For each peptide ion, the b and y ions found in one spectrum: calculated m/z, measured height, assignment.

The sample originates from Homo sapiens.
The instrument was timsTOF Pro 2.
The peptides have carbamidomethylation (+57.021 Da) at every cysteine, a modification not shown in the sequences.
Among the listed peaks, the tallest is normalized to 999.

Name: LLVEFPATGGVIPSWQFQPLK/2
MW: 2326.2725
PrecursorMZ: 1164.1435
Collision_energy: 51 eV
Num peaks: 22
326.244 676 b3
357.250 784 y3
455.286 530 b4
485.308 745 y4
602.355 753 b5
632.377 661 y5
699.408 423 b6
760.435 530 y6
770.445 138 b7
871.492 653 b8
928.514 392 b9
946.515 323 y7
985.535 484 b10
1033.547 476 y8
1084.604 999 b11
1130.599 577 y9
1197.688 284 b12
1243.683 300 y10
1342.752 230 y11
1557.842 69 y14
1567.852 476 b15
1628.880 338 y15

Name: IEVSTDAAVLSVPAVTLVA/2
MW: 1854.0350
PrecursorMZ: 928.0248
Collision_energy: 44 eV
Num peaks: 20
243.134 827 b2
302.207 719 y3
342.202 337 b3
403.255 286 y4
502.324 293 y5
530.282 490 b5
645.309 630 b6
670.413 821 y7
716.346 725 b7
769.482 350 y8
787.383 700 b8
856.514 592 y9
886.452 999 b9
969.598 471 y10
999.536 681 b10
1068.666 484 y11
1086.568 388 b11
1139.703 375 y12
1185.636 350 b12
1325.767 57 y14

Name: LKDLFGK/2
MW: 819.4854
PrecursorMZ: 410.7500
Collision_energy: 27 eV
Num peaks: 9
242.186 181 b2
351.203 163 y3
357.213 70 b3
464.287 125 y4
470.297 105 b4
579.314 999 y5
617.366 133 b5
674.387 153 b6
707.409 654 y6

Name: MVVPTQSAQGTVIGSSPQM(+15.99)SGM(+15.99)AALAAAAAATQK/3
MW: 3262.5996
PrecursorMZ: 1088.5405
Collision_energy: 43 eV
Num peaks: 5
802.442 893 y9
915.526 734 y10
986.563 310 y11
1082.541 999 y23++
1368.668 810 y29++

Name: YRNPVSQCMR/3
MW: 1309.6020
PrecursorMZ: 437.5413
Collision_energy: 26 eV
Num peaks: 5
434.215 627 b3
466.190 999 y3
594.249 918 y4
630.336 837 b5
681.281 953 y5

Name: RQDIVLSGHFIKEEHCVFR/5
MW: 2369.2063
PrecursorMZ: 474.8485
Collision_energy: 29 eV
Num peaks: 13
285.167 604 b2
400.194 631 b3
513.278 999 b4
552.766 736 y8++
581.286 384 y4
609.308 582 y9++
612.346 176 b5
682.843 423 y10++
718.345 274 y5
847.388 252 y6
976.431 148 y7
1104.526 258 y8
1364.678 263 y10

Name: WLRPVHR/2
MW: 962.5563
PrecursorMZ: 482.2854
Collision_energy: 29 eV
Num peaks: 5
456.272 588 b3
508.299 999 y4
652.393 588 b5
664.400 725 y5
789.452 669 b6

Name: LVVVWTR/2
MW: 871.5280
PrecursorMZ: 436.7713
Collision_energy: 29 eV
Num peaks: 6
213.160 187 b2
276.167 210 y2
462.246 290 y3
561.314 999 y4
660.383 952 y5
759.451 265 y6

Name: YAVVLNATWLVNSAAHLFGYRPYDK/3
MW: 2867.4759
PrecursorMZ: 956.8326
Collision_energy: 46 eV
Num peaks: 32
235.108 169 b2
262.140 57 y2
334.176 999 b3
433.245 592 b4
522.256 116 y4
523.259 101 y8++
546.329 344 b5
648.330 211 y10++
660.372 185 b6
678.357 137 y5
719.367 95 y12++
731.409 379 b7
762.883 133 y13++
819.905 46 y14++
832.456 107 b8
841.420 135 y6
869.439 223 y15++
898.442 169 y7
925.981 333 y16++
1019.021 103 y17++
1045.510 93 y8
1069.545 230 y18++
1105.063 190 y19++
1158.594 160 y9
1162.085 266 y20++
1218.627 95 y21++
1268.161 139 y22++
1295.653 139 y10
1317.695 234 y23++
1353.214 158 y24++
1366.690 40 y11
1437.727 122 y12

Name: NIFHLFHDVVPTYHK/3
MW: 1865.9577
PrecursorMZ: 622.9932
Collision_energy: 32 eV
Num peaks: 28
284.172 289 y2
323.171 999 y5++
372.706 578 y6++
375.203 307 b3
447.235 298 y3
512.262 206 b4
512.754 358 b8++
548.283 522 y4
562.288 568 b9++
611.822 738 b10++
621.817 220 y10++
625.346 257 b5
645.336 752 y5
678.359 302 y11++
744.404 371 y6
746.888 894 y12++
772.414 408 b6
792.404 41 b13++
820.423 600 y13++
843.472 325 y7
876.965 477 y14++
909.473 330 b7
958.499 431 y8
1024.500 124 b8
1095.558 330 y9
1123.568 192 b9
1242.627 46 y10
1355.711 133 y11